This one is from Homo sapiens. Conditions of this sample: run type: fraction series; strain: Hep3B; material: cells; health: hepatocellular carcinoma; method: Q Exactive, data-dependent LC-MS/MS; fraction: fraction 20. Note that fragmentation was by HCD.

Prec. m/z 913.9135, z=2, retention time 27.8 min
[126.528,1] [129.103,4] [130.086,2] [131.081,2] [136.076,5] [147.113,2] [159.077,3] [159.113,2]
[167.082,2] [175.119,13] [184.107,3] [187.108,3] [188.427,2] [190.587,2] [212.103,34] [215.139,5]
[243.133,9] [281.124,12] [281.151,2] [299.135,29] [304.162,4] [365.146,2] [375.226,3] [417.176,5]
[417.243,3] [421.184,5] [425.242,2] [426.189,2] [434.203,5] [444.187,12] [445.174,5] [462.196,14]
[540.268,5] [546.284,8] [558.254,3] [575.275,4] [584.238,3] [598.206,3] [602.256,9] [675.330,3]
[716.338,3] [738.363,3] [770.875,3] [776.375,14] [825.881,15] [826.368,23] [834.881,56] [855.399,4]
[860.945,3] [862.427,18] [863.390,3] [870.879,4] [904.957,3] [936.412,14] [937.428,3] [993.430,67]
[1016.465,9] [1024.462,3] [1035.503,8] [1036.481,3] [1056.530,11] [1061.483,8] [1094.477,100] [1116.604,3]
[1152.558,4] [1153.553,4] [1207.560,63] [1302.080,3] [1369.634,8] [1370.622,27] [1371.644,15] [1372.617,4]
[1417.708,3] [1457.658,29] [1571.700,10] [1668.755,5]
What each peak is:
| m/z | ion |
|---|---|
| 131.081 | a2 |
| 136.076 | imm Y |
| 159.077 | b2 |
| 175.119 | y1 |
| 184.107 | int PN-CO |
| 212.103 | int PN |
| 215.139 | int LT |
| 243.133 | int EI |
| 281.124 | int PNS-H2O |
| 299.135 | int PNS |
| 304.162 | y2 |
| 365.146 | int NSY |
| 417.243 | y3 |
| 462.196 | int PNSY |
| 546.284 | y4 |
| 602.256 | b6-H2O |
| 675.330 | y5 |
| 776.375 | y6 |
| 825.881 | y14-H2O++ |
| 826.368 | y14-NH3++ |
| 834.881 | y14++ |
| 936.412 | y7 |
| 993.430 | y8 |
| 1094.477 | y9 |
| 1207.560 | y10 |
| 1370.622 | y11 |
| 1457.658 | y12 |
| 1571.700 | y13 |
| 1668.755 | y14 |
Top hit: SAPNSYLTGC(+57.02)TEEIER 99%
Mass error: -1.5 ppm; Cleavages seen: 14 of 15; Stretches of unproven order: S1-A2